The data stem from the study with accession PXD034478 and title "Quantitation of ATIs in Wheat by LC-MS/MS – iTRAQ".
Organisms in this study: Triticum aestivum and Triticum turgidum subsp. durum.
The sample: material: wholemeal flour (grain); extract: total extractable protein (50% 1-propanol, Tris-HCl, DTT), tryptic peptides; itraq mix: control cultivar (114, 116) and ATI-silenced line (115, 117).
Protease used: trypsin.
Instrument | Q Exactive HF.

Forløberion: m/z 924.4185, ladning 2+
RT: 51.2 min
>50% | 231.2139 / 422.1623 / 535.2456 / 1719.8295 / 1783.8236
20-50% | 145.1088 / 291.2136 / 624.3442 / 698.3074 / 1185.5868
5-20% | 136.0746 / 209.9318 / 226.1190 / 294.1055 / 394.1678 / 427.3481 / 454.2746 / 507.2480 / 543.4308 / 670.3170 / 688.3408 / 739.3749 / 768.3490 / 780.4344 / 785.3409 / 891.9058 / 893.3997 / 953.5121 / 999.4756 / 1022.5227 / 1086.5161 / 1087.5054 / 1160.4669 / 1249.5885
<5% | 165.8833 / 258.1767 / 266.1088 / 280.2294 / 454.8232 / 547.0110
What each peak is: 291.2136 is y1 +K(+144.10), 454.2746 is y2 +Y, 688.3408 is y4 +SM(+15.99), 294.1055 is b1 +(+144.10)-C(+45.99), 422.1623 is b3 +GA, 535.2456 is b4 +L, 698.3074 is b5 +Y, 785.3409 is b6 +S, 624.3442 is y4-CH4SO, 739.3749 is y5-CH4SO, 1086.5161 is y8-CH4SO, 1249.5885 is y9-CH4SO, 266.1088 is a1, 394.1678 is a3, 507.2480 is a4, 670.3170 is a5, 136.0746 is immonium Y, 145.1088 is intact tag
Putative IDs: {"(+144.10)-C(+45.99)GALYSM(+15.99)LDSM(+15.99)YK(+144.10)": "99%"}
Calculated mass: 1846.8217 Da
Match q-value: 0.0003
Precursor neutral mass: 1846.822 Da